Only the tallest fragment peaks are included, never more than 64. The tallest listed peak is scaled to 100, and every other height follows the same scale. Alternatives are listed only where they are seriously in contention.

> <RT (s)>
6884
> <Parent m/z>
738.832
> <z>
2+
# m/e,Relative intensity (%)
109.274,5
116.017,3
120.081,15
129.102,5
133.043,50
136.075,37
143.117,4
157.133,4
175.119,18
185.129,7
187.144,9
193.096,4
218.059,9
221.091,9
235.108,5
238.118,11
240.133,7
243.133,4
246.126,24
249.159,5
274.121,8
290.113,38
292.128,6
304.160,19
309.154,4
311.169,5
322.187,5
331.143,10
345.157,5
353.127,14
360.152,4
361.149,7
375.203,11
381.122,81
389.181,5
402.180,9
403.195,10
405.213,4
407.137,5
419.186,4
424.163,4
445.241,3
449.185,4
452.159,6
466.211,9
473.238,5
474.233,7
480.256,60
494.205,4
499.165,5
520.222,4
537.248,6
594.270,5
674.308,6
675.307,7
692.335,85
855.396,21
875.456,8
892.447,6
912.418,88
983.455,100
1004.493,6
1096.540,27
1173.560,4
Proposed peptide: YGC(cam)IAGYPDGTFR
Estimated confidence: firm, 99%
Elemental formula: C66H93N17O20S; Calculated monoisotopic mass: 1475.6503 Da; Explained intensity: 75%; Bonds covered: 9 of 12; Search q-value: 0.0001; Precursor neutral mass: 1475.649 Da
What each peak is:
mz,ion
120.081,imm(F)
133.043,imm(C(cam))
136.075,imm(Y)
157.133,internal IA-CO
175.119,y1
185.129,internal IA
193.096,a2
218.059,internal GC(cam)
221.091,b2
246.126,internal C(cam)I-CO
274.121,internal C(cam)I
292.128,internal AGY
322.187,y2
331.143,internal GC(cam)I
345.157,internal C(cam)IA
353.127,a3
381.122,b3
389.181,internal AGYP
402.180,internal GC(cam)IA
405.213,internal IAGY
466.211,a4
480.256,y4
494.205,b4
675.307,y6-NH3
692.335,y6
855.396,y7
912.418,y8
983.455,y9
1096.540,y10

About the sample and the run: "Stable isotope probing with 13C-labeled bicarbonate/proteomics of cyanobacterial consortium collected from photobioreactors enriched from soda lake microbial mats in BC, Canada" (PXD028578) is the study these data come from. The digest was prepared with trypsin. MS/MS on Q Exactive, fragmentation by HCD.